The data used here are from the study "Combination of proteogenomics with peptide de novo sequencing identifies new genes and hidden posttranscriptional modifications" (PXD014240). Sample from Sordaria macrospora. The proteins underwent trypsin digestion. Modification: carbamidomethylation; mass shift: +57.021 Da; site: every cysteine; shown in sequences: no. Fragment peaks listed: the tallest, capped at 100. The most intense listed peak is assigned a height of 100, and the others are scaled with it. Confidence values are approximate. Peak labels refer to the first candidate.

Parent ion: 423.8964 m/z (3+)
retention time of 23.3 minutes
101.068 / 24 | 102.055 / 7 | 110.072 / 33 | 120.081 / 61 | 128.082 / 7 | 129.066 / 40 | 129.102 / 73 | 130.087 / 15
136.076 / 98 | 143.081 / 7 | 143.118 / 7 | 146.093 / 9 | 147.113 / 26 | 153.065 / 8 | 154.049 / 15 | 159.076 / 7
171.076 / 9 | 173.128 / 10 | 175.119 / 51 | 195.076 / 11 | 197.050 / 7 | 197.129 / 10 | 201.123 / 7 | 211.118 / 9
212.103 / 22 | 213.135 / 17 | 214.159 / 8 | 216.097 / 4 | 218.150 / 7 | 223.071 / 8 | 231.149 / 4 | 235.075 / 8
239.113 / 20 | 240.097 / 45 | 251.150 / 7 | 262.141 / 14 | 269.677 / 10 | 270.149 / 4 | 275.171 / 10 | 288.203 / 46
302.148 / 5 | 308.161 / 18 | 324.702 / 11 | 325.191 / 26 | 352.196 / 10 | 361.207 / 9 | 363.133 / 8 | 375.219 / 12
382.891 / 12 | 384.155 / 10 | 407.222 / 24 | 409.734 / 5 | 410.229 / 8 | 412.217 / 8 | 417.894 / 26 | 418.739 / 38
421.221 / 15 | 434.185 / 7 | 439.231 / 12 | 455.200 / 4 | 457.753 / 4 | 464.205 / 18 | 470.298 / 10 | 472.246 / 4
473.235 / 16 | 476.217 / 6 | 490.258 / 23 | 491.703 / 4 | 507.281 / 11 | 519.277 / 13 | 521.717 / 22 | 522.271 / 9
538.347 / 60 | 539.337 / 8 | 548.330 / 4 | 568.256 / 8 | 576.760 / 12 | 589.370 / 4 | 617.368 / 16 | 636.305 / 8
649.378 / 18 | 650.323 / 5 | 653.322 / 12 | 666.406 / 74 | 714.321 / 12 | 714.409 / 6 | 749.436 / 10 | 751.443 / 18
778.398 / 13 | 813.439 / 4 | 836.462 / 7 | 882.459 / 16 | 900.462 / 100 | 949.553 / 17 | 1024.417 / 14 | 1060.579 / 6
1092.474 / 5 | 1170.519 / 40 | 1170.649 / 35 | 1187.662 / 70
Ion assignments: 175.119 is y1; 288.203 is y2; 213.135 is y3^2; 538.347 is y4; 269.677 is y4^2; 666.406 is y5; 813.439 is y6; 407.222 is y6^2; 900.462 is y7; 507.281 is y8^2; 649.378 is y5-17; 325.191 is y5-17^2; 749.436 is y6-64; 882.459 is y7-18; 949.553 is y8-64; 239.113 is b2-18; 240.097 is b2-17; 352.196 is b3-18; 439.231 is b4-18; 714.321 is b6-18; 417.894 is precursor-18^3; 363.133 is internal-SM(ox)Q; 476.217 is internal-QLSM(ox); 110.072 is H immonium
Call: QQLSM(ox)QLHLR
Confidence in the match: 99%
Precursor mass error: +1.1 ppm
Matched intensity: 37%
Backbone bonds with an ion: 8 of 9
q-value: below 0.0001
Protein: Histidine kinase group protein (SMACR_00215, A0A8S9A4P1)
Observed mass: 1268.667 Da
Probably co-isolated: KIVEFYNTGAK/3 at m/z 423.90, with 147.113 is y1; 218.150 is y2; 275.171 is y3; 470.298 is b4; 490.258 is y5; 617.368 is b5; 653.322 is y6